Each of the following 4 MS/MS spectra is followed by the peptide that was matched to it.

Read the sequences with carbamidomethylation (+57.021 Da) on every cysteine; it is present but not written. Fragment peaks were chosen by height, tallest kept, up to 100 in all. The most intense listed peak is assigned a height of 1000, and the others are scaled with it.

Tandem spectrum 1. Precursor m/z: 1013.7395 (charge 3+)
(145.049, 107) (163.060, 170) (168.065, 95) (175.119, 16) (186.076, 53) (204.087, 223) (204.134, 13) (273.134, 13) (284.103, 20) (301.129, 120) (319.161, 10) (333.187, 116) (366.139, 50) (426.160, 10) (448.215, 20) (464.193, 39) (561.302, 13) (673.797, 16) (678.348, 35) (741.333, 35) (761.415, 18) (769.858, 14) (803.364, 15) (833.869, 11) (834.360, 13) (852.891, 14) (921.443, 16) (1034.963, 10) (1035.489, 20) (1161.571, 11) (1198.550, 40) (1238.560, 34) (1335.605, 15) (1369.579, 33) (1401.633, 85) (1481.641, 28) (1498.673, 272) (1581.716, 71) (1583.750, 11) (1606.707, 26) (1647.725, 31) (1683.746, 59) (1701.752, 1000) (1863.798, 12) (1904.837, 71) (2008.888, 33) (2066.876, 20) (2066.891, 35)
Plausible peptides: {"YHYN[+1540.5285]CSLLDGTR": "fairly high, 90%"}
Labelled peaks: y1 (175.119), y3 (333.187), y4 (448.215), y5 (561.302), y7 (761.415), y8 (921.443), y9 (1035.489), y10 (1198.550), y11 (1335.605), b2 (301.129), b3 (464.193), a2 (273.134), HexNAc-2H2O oxonium (168.065), HexNAc-H2O oxonium (186.076), HexNAc oxonium (204.087), HexHexNAc oxonium (366.139), Y0 (1498.673), Y1 (1701.752), Y2 (1904.837), Y3 (2066.891)

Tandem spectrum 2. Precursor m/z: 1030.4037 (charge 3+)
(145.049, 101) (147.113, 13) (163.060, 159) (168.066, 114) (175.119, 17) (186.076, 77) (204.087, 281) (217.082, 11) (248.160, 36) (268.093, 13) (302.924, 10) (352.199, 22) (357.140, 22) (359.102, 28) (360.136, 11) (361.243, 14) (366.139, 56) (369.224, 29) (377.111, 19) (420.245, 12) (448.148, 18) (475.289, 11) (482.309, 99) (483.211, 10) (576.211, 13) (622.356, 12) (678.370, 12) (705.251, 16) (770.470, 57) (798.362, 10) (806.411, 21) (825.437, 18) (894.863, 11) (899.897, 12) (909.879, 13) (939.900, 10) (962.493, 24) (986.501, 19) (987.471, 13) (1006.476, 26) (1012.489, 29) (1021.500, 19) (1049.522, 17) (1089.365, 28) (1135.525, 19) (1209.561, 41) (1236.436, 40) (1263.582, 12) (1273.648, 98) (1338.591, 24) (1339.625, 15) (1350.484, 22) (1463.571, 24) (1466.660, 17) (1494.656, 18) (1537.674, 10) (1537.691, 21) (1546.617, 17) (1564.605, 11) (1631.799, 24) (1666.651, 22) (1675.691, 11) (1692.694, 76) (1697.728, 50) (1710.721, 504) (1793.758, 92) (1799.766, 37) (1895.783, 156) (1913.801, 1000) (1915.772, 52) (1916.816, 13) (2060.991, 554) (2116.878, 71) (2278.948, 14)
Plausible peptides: {"DTCAQECSHFN[+1378.4757]LTK": "fairly high, 90%"}
Labelled peaks: y1 (147.113), y2 (248.160), y3 (361.243), y4 (475.289), y5 (622.356), y8 (1006.476), y9 (1135.525), y10 (1263.582), y12 (1494.656), y13++ (798.362), b2 (217.082), b3 (377.111), b4 (448.148), b5 (576.211), b6 (705.251), b9 (1089.365), b10 (1236.436), b11 (1350.484), b12 (1463.571), b13 (1564.605), b3-H2O (359.102), b13-H2O (1546.617), HexNAc-2H2O oxonium (168.066), HexNAc-H2O oxonium (186.076), HexNAc oxonium (204.087), HexHexNAc oxonium (366.139), Y0 (1710.721), Y1 (1913.801), Y2 (2116.878), Y3 (2278.948), internal CAQ (360.136)

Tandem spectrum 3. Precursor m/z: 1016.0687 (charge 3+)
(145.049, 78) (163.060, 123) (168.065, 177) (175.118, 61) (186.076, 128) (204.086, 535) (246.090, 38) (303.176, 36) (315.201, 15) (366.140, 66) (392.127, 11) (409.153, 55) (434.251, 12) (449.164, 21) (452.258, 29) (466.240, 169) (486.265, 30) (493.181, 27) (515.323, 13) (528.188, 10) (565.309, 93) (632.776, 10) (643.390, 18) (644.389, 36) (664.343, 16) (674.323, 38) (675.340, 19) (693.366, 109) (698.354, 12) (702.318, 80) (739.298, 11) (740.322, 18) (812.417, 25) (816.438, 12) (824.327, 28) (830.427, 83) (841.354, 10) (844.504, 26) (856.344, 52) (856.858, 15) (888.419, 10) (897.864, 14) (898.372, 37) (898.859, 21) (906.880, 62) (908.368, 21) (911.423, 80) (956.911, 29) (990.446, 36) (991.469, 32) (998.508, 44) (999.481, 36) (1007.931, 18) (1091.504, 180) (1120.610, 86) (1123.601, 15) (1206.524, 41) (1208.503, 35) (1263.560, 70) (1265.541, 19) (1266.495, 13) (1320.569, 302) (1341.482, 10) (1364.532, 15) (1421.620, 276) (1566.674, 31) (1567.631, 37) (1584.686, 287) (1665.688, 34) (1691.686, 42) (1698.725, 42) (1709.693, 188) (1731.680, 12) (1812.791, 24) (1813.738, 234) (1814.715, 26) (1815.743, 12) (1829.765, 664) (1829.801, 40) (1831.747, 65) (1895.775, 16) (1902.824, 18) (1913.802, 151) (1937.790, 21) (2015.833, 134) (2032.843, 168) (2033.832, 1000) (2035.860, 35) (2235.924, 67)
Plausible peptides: {"MN[+1216.4229]YTGGDTCHQVYQR": "fairly high, 90%"}
Labelled peaks: y1 (175.118), y2 (303.176), y3 (466.240), y4 (565.309), y5 (693.366), y6 (830.427), y7 (990.446), y8 (1091.504), y9 (1206.524), y10 (1263.560), y11 (1320.569), y12 (1421.620), y13 (1584.686), y14 (1698.725), b2 (246.090), b3 (409.153), b12 (1364.532), y13-H2O (1566.674), y14-NH3++ (841.354), b3-NH3 (392.127), HexNAc-2H2O oxonium (168.065), HexNAc-H2O oxonium (186.076), HexNAc oxonium (204.086), HexHexNAc oxonium (366.140), Hex2HexNAc oxonium (528.188), Y0 (1829.765), Y1 (2032.843), Y2 (2235.924)

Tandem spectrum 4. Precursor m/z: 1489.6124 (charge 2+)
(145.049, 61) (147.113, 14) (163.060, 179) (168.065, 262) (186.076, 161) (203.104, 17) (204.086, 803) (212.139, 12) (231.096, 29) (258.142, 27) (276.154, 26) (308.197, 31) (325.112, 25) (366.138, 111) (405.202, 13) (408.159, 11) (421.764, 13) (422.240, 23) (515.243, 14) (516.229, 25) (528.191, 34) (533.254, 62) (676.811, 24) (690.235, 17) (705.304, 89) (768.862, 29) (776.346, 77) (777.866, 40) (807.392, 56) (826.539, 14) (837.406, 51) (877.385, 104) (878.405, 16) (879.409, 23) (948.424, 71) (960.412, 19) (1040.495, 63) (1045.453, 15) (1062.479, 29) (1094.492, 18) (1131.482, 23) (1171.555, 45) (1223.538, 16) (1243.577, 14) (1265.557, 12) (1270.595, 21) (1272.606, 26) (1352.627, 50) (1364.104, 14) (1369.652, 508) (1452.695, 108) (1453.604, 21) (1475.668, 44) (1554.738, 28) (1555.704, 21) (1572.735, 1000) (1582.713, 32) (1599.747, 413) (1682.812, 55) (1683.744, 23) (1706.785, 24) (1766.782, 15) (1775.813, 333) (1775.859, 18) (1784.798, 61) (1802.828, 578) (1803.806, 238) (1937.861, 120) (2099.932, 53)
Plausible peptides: {"TEPPLN[+1378.4757]ATAGDQEEK": "fairly high, 90%"}
Labelled peaks: y1 (147.113), y2 (276.154), y3 (405.202), y4 (533.254), y6 (705.304), y7 (776.346), y8 (877.385), y9 (948.424), y10 (1062.479), y12 (1272.606), y13 (1369.652), b2 (231.096), y2-H2O (258.142), y4-H2O (515.243), y4-NH3 (516.229), y10-NH3 (1045.453), y13-NH3 (1352.627), y13-NH3++ (676.811), b8-NH3 (807.392), a2 (203.104), HexNAc-2H2O oxonium (168.065), HexNAc-H2O oxonium (186.076), HexNAc oxonium (204.086), HexHexNAc oxonium (366.138), Hex2HexNAc oxonium (528.191), Y0 (1599.747), Y1 (1802.828), internal PPL (308.197), internal PPLN (422.240)

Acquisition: Sample species: Cricetulus griseus. The study asks why mutant Chinese hamster ovary cells (CHO-MG) take up less polyamine and resist the polyamine synthesis inhibitor MGBG. Label-free membrane proteomics compared four biological replicates each of wild-type CHO and CHO-MG cells, alongside genome sequencing and knockdown or complementation of ATP13A3. Protease: trypsin. Note that the instrument was Q Exactive HF. Fragment m/z values are singly charged equivalents where a charge could be assigned, and as recorded otherwise.